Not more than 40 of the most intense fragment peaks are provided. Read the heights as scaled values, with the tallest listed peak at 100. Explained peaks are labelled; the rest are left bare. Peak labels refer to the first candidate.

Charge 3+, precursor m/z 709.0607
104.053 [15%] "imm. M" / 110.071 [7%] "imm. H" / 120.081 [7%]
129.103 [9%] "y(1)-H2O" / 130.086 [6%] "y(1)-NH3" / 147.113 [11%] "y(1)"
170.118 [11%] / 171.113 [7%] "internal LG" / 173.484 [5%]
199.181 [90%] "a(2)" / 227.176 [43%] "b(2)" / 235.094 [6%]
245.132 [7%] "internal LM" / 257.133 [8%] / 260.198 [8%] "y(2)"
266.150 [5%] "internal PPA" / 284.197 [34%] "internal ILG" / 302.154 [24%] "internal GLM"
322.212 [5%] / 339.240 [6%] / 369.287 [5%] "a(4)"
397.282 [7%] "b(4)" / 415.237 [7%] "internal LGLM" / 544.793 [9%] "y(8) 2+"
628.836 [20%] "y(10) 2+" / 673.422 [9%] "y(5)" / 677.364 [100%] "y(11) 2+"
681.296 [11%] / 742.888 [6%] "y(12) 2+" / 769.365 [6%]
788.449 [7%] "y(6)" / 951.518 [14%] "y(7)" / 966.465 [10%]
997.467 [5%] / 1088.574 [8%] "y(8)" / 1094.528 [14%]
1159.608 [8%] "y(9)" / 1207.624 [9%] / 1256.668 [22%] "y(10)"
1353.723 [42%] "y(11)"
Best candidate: LILGLMMPPAHYDAK(+86.04)QLK
Certainty: 85%
Other contenders: none of these [15%]
Formula: C98H161N23O25S2 | Calculated mass: 2124.1475 Da | Precursor mass error: +6.0 ppm | Precursor neutral mass: 2124.160 Da | Stretches of unproven order: L3-G4, L5-M6, A14-Q16

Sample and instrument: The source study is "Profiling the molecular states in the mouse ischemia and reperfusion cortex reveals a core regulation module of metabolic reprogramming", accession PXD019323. The sample material stems from Mus musculus. Digestion of the proteins employed trypsin. Fragmentation by HCD; spectra measured on Q Exactive Plus.